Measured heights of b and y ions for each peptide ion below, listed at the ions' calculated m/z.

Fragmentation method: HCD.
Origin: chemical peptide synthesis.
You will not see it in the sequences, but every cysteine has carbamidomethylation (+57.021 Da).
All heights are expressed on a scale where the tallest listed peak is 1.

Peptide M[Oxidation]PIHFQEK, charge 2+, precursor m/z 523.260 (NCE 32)
```text
147.113; 0.32 y1+
245.095; 0.17 b2+
276.155; 0.13 y2+
344.674; 0.21 y5++
358.180; 0.28 b3+
385.686; 0.04 b6++
401.216; 0.13 y6++
404.214; 0.19 y3+
449.743; 0.43 y7++
495.238; 0.08 b4+
551.282; 0.49 y4+
642.307; 0.08 b5+
688.341; 1.00 y5+
770.365; 0.11 b6+
801.425; 0.32 y6+
898.478; 0.38 y7+
899.408; 0.09 b7+
```

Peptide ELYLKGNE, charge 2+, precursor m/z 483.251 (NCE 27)
```text
148.060; 0.21 y1+
243.134; 0.23 b2+
319.125; 0.07 y3+
362.187; 0.33 y6++
418.729; 0.05 y7++
447.220; 0.65 y4+
560.304; 0.72 y5+
723.367; 1.00 y6+
836.451; 0.05 y7+
```

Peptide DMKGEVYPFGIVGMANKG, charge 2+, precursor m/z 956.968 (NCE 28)
```text
204.134; 0.12 y2+
318.177; 0.12 y3+
375.170; 0.08 b3+
389.214; 0.16 y4+
432.191; 0.12 b4+
520.255; 0.04 y5+
561.234; 0.32 b5+
577.276; 0.44 y6+
660.302; 0.48 b6+
676.345; 0.28 y7+
789.429; 0.04 y8+
823.365; 0.48 b7+
833.935; 0.40 y16++
846.450; 0.12 y9+
899.455; 0.40 y17++
1067.487; 0.04 b9+
1090.571; 1.00 y11+
1237.592; 0.12 b11+
1253.635; 0.36 y12+
1336.661; 0.08 b12+
1352.703; 0.08 y13+
1538.767; 0.04 y15+
```

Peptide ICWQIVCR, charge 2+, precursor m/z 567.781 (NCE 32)
```text
175.119; 0.16 y1+
274.122; 0.39 b2+
335.150; 0.12 y2+
431.224; 0.02 y6++
434.218; 0.24 y3+
460.201; 0.01 b3+
511.239; 0.08 y7++
547.302; 0.29 y4+
588.260; 0.04 b4+
675.361; 0.47 y5+
861.440; 1.00 y6+
1021.471; 0.20 y7+
```

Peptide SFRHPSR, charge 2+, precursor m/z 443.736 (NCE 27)
```text
175.119; 1.00 y1+
235.108; 0.11 b2+
248.635; 0.08 y4++
262.151; 0.07 y2+
326.686; 0.15 y5++
356.680; 0.16 b6++
359.204; 0.58 y3+
391.209; 0.58 b3+
400.220; 0.08 y6++
496.263; 0.78 y4+
528.268; 0.40 b4+
625.320; 0.04 b5+
712.353; 0.37 b6+
```

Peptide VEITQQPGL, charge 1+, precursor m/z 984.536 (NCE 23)
```text
189.123; 0.01 y2+
229.118; 0.02 b2+
286.176; 0.06 y3+
342.202; 0.03 b3+
414.235; 0.15 y4+
443.250; 0.05 b4+
542.293; 0.04 y5+
571.309; 0.12 b5+
643.341; 0.05 y6+
699.367; 1.00 b6+
756.425; 0.04 y7+
796.420; 0.04 b7+
853.441; 0.03 b8+
```

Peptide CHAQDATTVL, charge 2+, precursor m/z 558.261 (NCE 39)
```text
132.102; 0.29 y1+
231.170; 0.24 y2+
298.097; 0.98 b2+
306.613; 0.27 b5++
342.132; 0.07 b6++
369.134; 0.50 b3+
497.193; 0.31 b4+
612.219; 1.00 b5+
683.257; 0.58 b6+
784.304; 0.12 b7+
885.352; 0.09 b8+
```

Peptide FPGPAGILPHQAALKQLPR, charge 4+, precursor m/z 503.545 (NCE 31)
```text
175.119; 0.05 y1+
245.128; 0.10 b2+
272.172; 0.16 y2+
302.150; 0.04 b3+
321.208; 0.04 y5++
377.750; 0.01 y6++
385.256; 0.14 y3+
387.900; 0.05 y10+++
413.269; 0.02 y7++
420.251; 0.20 y11+++
448.787; 0.03 y8++
457.945; 0.03 y12+++
494.274; 0.07 b10++
512.817; 0.09 y9++
513.314; 0.39 y4+
514.647; 0.04 y14+++
527.261; 0.07 b6+
538.326; 0.04 y15+++
558.303; 0.06 b11++
570.677; 0.25 y16+++
581.346; 0.34 y10++
589.684; 0.11 y17+++
593.822; 0.08 b12++
622.035; 0.08 y18+++
629.341; 0.10 b13++
629.873; 1.00 y11++
640.345; 0.13 b7+
686.415; 0.24 y12++
742.957; 0.06 y13++
753.429; 0.05 b8+
754.493; 0.05 y6+
771.467; 0.24 y14++
806.986; 0.26 y15++
825.531; 0.07 y7+
855.512; 0.02 y16++
884.023; 0.05 y17++
896.568; 0.14 y8+
1024.626; 0.11 y9+
1161.685; 0.01 y10+
1258.738; 0.05 y11+
```